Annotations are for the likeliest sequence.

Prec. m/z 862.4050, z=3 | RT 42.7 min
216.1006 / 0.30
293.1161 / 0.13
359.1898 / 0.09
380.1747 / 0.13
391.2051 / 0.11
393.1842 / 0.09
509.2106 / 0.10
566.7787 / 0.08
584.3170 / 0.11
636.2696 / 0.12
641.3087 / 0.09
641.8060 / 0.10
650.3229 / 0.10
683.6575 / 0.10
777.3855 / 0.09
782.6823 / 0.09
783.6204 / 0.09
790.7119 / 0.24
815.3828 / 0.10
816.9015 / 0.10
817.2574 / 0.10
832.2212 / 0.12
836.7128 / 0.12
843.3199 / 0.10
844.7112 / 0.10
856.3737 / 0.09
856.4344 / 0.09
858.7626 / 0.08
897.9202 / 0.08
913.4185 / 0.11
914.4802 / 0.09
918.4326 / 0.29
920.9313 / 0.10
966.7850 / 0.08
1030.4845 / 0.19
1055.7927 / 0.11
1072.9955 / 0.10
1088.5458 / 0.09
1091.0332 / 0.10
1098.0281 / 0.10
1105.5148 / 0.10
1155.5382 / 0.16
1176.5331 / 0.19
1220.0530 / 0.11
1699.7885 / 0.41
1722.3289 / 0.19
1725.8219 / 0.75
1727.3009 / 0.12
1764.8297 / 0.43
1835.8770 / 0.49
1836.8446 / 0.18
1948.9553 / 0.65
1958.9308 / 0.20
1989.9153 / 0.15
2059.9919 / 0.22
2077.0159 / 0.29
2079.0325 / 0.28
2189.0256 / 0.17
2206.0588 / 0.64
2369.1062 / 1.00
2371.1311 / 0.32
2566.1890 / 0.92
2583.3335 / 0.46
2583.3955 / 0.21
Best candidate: none found

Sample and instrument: Organisms in this study: Saccharomyces cerevisiae and Escherichia coli str. K-12 substr. W3110. Sample details: material: biogas reactor cell suspension; treatment: ethanol with azidohomoalanine; time: 24 h; extract: newly synthesised protein eluate (amino acid-blocked streptavidin beads). Enzyme: trypsin. Mass spectrometer used: Bruker Daltonics timsTOF series.